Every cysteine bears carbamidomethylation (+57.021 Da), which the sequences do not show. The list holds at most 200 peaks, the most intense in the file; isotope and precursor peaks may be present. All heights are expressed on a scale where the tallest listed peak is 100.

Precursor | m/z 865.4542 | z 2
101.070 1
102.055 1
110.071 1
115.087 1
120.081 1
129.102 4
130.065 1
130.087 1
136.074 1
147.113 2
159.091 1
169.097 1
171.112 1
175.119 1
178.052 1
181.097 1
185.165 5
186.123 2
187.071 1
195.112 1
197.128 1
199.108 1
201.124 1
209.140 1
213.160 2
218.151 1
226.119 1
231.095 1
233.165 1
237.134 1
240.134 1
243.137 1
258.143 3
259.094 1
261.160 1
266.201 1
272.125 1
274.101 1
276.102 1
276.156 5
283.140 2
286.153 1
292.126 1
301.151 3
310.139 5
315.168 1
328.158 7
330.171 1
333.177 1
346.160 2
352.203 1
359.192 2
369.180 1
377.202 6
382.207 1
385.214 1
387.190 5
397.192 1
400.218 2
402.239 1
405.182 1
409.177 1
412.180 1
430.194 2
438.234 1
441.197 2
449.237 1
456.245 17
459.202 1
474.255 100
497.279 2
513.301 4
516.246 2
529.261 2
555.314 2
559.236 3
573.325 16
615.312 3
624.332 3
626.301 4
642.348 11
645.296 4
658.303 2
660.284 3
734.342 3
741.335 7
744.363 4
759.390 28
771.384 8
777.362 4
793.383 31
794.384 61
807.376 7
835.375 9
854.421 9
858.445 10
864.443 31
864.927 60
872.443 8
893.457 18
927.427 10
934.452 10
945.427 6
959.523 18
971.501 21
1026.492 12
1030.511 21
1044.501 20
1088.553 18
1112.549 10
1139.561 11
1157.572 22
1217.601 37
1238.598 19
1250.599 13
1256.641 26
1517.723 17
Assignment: IVN(deam)GKEETVWVPTEK (prob. 0.98)
Monoisotopic mass: 1728.8934 Da | Precursor mass error: +0.2 ppm | Intensity explained: 49% | Protein match: Alpha-1,4 glucan phosphorylase (PPAR00522_LOCUS10682, A0A7S0V133) | Residues: 245-259 | Observed mass: 1728.894 Da
Fragment annotation:
m/z 102.055: immonium E
m/z 129.102: y1-H2O
m/z 130.087: y1-NH3
m/z 147.113: y1
m/z 159.091: immonium W
m/z 171.112: int(PT-CO)
m/z 181.097: int(PT-H2O)
m/z 185.165: a2
m/z 186.123: int(GK)
m/z 197.128: int(VP)
m/z 199.108: int(PT)
m/z 201.124: int(TV)
m/z 213.160: b2
m/z 231.095: int(ET)
m/z 258.143: y2-H2O
m/z 272.125: int(VN(deam)G)
m/z 276.156: y2
m/z 286.153: int(VW)
m/z 301.151: int(N(deam)GK)
m/z 315.168: int(GKE)
m/z 359.192: y3-H2O
m/z 377.202: y3
m/z 385.214: b4
m/z 400.218: int(VN(deam)GK)
m/z 430.194: int(N(deam)GKE)
m/z 456.245: y4-H2O
m/z 474.255: y4
m/z 513.301: b5
m/z 516.246: int(ETVW)
m/z 555.314: y5-H2O
m/z 573.325: y5
m/z 624.332: b6-H2O
m/z 642.348: b6
m/z 759.390: y6
m/z 771.384: b7
m/z 854.421: b8-H2O
m/z 872.443: b8
m/z 959.523: y8
m/z 971.501: b9
m/z 1088.553: y9
m/z 1139.561: b10-H2O
m/z 1157.572: b10
m/z 1217.601: y10
m/z 1256.641: b11
m/z 1517.723: y13

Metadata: In terms of species, the sample is from Polytomella sp. SAG 198.80. The sample: strain: SAG 198.80; material: cells; medium: HBP medium with butyrate (1 gC/L); time: exponential growth phase. Proteins were proteolysed with trypsin. MS/MS acquired on Q Exactive HF.